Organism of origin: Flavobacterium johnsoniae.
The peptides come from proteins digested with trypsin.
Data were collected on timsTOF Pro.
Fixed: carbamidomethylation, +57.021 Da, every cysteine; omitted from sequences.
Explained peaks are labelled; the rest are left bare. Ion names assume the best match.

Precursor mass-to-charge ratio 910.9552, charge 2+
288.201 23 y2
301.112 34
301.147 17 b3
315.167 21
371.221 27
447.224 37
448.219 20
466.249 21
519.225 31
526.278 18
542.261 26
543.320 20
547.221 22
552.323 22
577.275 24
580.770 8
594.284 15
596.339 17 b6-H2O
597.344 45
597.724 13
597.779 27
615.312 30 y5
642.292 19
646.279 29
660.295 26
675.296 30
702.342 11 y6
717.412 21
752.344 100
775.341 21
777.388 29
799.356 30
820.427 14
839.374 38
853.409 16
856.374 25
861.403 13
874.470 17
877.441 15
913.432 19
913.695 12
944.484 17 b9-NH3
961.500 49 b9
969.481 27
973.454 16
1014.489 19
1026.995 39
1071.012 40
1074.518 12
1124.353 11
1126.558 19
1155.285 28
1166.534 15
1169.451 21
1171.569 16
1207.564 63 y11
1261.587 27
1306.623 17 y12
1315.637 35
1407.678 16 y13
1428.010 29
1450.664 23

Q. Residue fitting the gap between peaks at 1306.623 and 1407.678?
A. The gap comes to 101.055. The residue that fits is threonine (T), residue mass 101.048.

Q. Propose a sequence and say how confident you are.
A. VNSLTVFAEGTSPDDLR [99%]

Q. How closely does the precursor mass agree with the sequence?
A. Error in ppm: +0.4 (calculated m/z 910.9549).

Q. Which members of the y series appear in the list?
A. y2, y5, y6, y11, y12 and y13.

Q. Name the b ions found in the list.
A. b3 and b9.